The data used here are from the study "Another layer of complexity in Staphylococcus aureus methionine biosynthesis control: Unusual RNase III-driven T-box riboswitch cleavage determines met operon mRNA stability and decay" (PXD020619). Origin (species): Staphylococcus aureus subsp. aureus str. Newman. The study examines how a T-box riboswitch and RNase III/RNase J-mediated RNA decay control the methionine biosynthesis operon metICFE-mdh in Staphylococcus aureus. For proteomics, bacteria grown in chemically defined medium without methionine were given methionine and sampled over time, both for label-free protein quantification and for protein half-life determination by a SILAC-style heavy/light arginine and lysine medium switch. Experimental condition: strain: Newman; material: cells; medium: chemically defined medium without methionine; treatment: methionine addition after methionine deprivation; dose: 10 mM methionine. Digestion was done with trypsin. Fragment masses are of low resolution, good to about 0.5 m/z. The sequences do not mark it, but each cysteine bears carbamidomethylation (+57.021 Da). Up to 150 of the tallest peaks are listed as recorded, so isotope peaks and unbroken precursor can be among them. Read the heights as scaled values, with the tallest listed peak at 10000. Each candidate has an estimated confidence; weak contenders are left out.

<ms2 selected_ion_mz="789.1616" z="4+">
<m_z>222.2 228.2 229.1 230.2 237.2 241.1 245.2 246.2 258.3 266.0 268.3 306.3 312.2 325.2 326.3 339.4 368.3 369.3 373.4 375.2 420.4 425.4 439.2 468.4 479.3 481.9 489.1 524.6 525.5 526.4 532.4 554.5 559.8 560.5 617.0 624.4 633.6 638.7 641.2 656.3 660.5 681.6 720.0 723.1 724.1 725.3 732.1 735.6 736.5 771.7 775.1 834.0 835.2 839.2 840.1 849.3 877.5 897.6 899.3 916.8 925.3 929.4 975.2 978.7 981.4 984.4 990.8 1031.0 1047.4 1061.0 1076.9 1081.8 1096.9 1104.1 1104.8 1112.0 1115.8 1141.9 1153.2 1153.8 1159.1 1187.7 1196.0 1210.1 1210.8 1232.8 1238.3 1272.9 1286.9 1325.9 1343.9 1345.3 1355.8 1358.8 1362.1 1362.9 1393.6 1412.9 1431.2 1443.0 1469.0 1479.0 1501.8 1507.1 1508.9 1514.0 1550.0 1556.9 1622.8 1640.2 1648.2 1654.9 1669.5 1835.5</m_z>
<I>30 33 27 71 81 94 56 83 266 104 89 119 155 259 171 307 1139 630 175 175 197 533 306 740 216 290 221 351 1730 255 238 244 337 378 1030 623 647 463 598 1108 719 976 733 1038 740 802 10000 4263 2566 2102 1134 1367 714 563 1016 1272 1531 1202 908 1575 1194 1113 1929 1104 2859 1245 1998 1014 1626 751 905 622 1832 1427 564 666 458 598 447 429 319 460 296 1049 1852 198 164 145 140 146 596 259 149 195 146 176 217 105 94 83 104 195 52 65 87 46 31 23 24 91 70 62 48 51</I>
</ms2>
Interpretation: IVPEEDMPYLPDGR[Label:13C(6)15N(4)]PIDIMLNPLGVPSR[Label:13C(6)15N(4)]
P(correct): 99%
Alternatives: none found
PTMs: a heavy SILAC label on R14 and a heavy SILAC label on R28; Chemical formula: C128[13C]12H225N27[15N]8O42S2; Backbone bonds with an ion: 13 of 27; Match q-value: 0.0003; Protein match: DNA-directed RNA polymerase subunit beta (rpoB, A6QEJ4); Location: 938-965; Species: Staphylococcus aureus; Observed mass: 3152.617 Da
Matched peaks:
mz,ion
368.3,y7(2+)
425.4,y8(2+)
439.2,b4
468.4,y4
481.9,y9(2+)
525.5,y5
526.4,y5 iso1
624.4,y17(3+)
638.7,y6
735.6,y7
736.5,y7 iso1
849.3,y8 or y15(2+)
916.8,b16(2+)
981.4,y26(3+)
984.4,y18(2+)
1031.0,b18(2+)
1096.9,b19(2+)
1153.2,b20(2+)
1187.7,b10
1210.1,b21(2+)
1343.9,b24(2+)
1393.6,b25(2+)